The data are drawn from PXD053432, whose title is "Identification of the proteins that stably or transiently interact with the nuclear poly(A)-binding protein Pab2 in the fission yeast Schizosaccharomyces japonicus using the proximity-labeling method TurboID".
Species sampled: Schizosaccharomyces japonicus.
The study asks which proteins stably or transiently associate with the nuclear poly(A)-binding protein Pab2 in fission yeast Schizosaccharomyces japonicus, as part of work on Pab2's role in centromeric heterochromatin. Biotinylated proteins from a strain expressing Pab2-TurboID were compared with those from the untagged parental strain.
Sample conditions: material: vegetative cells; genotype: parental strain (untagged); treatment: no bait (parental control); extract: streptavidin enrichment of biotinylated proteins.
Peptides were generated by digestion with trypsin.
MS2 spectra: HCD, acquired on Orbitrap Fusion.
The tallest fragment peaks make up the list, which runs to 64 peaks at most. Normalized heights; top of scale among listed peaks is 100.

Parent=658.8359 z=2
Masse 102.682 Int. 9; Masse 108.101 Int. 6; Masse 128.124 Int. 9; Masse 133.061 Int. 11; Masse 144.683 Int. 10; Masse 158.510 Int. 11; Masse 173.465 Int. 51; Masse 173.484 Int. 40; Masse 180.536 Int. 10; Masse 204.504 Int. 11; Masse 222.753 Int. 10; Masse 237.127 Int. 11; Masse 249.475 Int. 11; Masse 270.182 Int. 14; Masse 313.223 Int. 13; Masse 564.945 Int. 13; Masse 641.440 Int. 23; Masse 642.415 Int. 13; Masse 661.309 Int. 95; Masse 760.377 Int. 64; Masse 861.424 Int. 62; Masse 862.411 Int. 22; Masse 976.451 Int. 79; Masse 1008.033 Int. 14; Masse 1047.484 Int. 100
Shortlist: {"VGIADTVGC[Carbamidomethyl]ATPR": "strong"}
Formula: C54H93N17O19S
Precursor mass error: +1.4 ppm
Bonds covered: 5 of 12
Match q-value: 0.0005
From protein: homocitrate synthase (lys4, B6K7H6)
Observed mass: 1315.657 Da
Annotated peaks: [(661.309, "y6"), (760.377, "y7"), (861.424, "y8"), (976.451, "y9"), (1047.484, "y10"), (270.182, "b3")]